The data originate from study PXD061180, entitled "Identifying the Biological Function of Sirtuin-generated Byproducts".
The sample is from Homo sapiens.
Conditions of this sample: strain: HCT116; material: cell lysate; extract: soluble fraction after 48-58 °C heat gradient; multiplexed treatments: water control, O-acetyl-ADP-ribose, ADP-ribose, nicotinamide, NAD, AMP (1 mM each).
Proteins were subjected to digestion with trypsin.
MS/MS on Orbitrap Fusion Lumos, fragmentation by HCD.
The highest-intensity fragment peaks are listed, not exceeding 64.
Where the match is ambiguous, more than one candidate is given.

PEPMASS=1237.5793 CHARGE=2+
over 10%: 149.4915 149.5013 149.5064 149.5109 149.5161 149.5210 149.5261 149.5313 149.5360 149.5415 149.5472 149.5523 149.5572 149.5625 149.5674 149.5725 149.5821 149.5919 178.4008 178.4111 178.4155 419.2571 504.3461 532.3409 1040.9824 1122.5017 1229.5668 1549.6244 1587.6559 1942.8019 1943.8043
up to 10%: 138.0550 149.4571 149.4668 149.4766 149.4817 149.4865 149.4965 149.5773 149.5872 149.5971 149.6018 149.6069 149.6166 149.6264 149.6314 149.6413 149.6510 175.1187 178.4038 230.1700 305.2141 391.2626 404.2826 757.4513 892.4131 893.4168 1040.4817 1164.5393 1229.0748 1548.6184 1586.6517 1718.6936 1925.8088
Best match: [TMTpro]-NIPQMSFDDTEREPDQTF, leaning
Neutral mass: 2473.144 Da
Interpreted peaks:
b1 419.2571
b2 532.3409
a2 504.3461
y9 1122.5017
y16 1942.8019
b15^2 1040.4817
b4 757.4513
y7+i 893.4168
cleaved tag 305.2141
y7 892.4131
a1 391.2626
y13 1586.6517